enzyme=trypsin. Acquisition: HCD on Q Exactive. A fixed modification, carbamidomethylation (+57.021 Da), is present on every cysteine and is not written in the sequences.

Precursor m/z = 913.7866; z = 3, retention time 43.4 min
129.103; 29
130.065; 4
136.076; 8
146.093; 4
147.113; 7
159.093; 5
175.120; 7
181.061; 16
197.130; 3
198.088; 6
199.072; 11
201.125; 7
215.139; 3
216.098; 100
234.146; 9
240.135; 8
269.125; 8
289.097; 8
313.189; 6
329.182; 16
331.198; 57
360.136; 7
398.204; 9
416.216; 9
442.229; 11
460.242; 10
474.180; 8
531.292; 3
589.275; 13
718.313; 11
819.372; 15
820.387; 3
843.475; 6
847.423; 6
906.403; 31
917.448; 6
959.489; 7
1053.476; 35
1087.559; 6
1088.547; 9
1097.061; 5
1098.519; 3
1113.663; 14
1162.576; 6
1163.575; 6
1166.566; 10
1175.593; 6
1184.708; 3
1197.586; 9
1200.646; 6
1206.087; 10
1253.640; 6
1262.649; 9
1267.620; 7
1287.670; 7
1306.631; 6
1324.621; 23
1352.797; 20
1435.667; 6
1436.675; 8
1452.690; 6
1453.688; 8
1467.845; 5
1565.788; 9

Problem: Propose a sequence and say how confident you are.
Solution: SQISMEQLEKLQGTLFSTEEEPSK 99%

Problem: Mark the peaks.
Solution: y1-H2O 129.103 | y1 147.113 | int. TL-H2O 197.130 | b2-H2O 198.088 | b2-NH3 199.072 | int. IS 201.125 | int. TL 215.139 | b2 216.098 | y2 234.146 | y3-H2O 313.189 | b3 329.182 | y3 331.198 | b4-H2O 398.204 | b4 416.216 | y4-H2O 442.229 | y4 460.242 | y5 589.275 | y6 718.313 | y7 819.372 | y15++ 847.423 | y8 906.403 | b8 917.448 | y17-H2O++ 959.489 | y9 1053.476 | y19-NH3++ 1088.547 | y19++ 1097.061 | y20++ 1162.576 | y10 1166.566 | y21-NH3++ 1197.586 | y21++ 1206.087 | y22-H2O++ 1253.640 | y22++ 1262.649 | y11 1267.620 | b11 1287.670 | y12-H2O 1306.631 | y12 1324.621 | y13-NH3 1435.667 | y13-NH3 iso1 1436.675 | y13 1452.690 | y13 iso1 1453.688 | y14 1565.788